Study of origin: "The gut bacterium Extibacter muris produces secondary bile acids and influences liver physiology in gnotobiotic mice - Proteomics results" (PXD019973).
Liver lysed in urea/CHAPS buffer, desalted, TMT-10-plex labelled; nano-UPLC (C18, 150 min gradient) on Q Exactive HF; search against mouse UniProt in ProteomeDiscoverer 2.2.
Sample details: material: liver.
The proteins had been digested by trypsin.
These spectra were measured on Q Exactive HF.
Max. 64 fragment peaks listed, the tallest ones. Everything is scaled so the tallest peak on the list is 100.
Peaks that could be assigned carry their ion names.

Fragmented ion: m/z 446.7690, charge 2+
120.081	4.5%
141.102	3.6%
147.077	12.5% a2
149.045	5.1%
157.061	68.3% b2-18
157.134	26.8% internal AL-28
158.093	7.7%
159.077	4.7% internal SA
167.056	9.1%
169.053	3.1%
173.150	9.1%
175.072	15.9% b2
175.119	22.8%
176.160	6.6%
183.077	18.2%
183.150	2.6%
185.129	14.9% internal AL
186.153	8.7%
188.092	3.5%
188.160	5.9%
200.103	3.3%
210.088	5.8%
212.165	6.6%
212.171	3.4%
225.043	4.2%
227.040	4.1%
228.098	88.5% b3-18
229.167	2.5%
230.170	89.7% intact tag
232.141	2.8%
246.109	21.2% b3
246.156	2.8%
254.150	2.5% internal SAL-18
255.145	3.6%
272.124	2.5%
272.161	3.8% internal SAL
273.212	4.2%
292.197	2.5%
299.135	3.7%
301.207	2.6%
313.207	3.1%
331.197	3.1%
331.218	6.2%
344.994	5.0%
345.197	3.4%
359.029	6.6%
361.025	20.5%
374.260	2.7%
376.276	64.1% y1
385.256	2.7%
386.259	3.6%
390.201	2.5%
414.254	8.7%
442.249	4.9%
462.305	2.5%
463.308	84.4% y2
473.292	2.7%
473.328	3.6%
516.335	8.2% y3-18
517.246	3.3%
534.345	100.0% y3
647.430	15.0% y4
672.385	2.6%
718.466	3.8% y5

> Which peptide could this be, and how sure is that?
SSALASK[+229.1629] (prob. 98%)

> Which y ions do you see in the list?
y1, y2, y3, y4 and y5.

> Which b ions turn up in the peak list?
b2 and b3.

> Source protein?
Carbamoyl-phosphate synthase [ammonia], mitochondrial (Cps1, Q8C196), residues 722 to 728; the same sequence is also encoded elsewhere (other genes: 1).